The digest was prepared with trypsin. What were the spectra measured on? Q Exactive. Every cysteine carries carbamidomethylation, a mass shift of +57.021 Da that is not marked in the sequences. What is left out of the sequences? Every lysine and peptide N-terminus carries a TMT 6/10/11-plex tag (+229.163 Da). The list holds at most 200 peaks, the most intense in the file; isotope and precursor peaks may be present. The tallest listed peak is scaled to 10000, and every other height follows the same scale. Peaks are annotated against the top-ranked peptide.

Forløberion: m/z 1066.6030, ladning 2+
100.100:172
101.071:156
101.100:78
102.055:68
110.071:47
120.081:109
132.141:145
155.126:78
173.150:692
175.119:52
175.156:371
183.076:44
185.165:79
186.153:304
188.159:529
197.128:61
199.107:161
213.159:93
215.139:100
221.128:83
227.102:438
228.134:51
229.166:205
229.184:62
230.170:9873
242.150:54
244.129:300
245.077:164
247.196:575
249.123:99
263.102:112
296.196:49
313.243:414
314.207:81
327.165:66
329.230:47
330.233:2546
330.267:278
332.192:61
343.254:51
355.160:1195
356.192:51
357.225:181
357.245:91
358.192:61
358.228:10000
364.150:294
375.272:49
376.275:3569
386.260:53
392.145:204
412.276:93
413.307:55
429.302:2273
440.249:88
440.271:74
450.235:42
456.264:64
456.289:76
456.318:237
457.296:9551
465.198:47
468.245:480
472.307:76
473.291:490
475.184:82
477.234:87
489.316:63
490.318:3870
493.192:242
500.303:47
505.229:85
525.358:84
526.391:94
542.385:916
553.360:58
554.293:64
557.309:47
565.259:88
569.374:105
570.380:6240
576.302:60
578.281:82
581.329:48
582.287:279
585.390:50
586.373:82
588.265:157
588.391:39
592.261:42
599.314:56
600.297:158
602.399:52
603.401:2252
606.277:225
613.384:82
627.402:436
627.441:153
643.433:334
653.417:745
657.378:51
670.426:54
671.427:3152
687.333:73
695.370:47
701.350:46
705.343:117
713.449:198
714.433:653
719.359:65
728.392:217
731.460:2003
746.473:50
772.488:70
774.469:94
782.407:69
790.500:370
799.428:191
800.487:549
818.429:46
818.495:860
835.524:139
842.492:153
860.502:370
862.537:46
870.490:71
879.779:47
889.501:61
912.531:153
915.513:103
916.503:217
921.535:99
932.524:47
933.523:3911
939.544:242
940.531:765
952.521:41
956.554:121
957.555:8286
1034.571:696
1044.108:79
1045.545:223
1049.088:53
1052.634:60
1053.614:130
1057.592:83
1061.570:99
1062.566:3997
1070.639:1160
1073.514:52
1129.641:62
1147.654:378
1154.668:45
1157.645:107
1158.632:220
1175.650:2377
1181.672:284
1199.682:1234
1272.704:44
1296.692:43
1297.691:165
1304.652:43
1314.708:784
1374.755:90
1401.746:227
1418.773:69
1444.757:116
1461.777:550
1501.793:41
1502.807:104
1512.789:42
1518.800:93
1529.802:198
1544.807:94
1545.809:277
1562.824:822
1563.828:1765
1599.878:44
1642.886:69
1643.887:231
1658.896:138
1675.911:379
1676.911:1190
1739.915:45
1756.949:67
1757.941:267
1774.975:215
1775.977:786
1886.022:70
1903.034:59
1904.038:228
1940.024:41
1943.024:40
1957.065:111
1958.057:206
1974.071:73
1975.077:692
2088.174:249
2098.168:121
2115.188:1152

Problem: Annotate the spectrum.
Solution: 376.275 is y(1) +K, 490.318 is y(2) +N, 603.401 is y(3) +L, 731.460 is y(4) +Q, 860.502 is y(5) +E, 957.555 is y(6) +P, 1070.639 is y(7) +L, 1199.682 is y(8) +E, 1314.708 is y(9) +D, 1461.777 is y(10) +F, 1562.824 is y(11) +T, 1675.911 is y(12) +I, 1774.975 is y(13) +V, 358.228 is b(1) +Q, 457.296 is b(2) +V, 570.380 is b(3) +I, 671.427 is b(4) +T, 818.495 is b(5) +F, 933.523 is b(6) +D, 1062.566 is b(7) +E, 1175.650 is b(8) +L, 1272.704 is b(9) +P, 1401.746 is b(10) +E, 1529.802 is b(11) +Q, 1642.886 is b(12) +L, 472.307 is y(2)-18, 473.291 is y(2)-17, 585.390 is y(3)-18, 586.373 is y(3)-17, 713.449 is y(4)-18, 714.433 is y(4)-17, 842.492 is y(5)-18, 939.544 is y(6)-18, 940.531 is y(6)-17, 1052.634 is y(7)-18, 1053.614 is y(7)-17, 1181.672 is y(8)-18, 1296.692 is y(9)-18, 1297.691 is y(9)-17, 1444.757 is y(10)-17, 1544.807 is y(11)-18, 1545.809 is y(11)-17, 1757.941 is y(13)-17, 440.271 is b(2)-17, 653.417 is b(4)-18, 800.487 is b(5)-18, 915.513 is b(6)-18, 916.503 is b(6)-17, 1045.545 is b(7)-17, 1157.645 is b(8)-18, 1158.632 is b(8)-17, 1512.789 is b(11)-17, 1739.915 is b(13)-17, 330.233 is a(1), 429.302 is a(2), 542.385 is a(3), 643.433 is a(4), 790.500 is a(5), 1034.571 is a(7), 1147.654 is a(8), 1057.592 is precursor-18^2+, 185.165 is int(VI-28), 197.128 is int(IT-18), 199.107 is int(PE-28), 213.159 is int(VI), 215.139 is int(IT), 221.128 is int(TF-28), 227.102 is int(PE), 228.134 is int(LN), 242.150 is int(QL), 245.077 is int(DE), 249.123 is int(TF), 263.102 is int(FD), 296.196 is int(VIT-18), 314.207 is int(VIT), 355.160 is int(PEQ), 356.192 is int(QLN), 364.150 is int(TFD), 392.145 is int(FDE), 468.245 is int(LPEQ), 477.234 is int(ITFD), 493.192 is int(TFDE), 505.229 is int(FDEL), 582.287 is int(PEQLN), 101.071 is Q immonium, 102.055 is E immonium, 120.081 is F immonium, 230.170 is whole tag

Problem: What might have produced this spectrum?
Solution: QVITFDELPEQLNK - very strong, 99%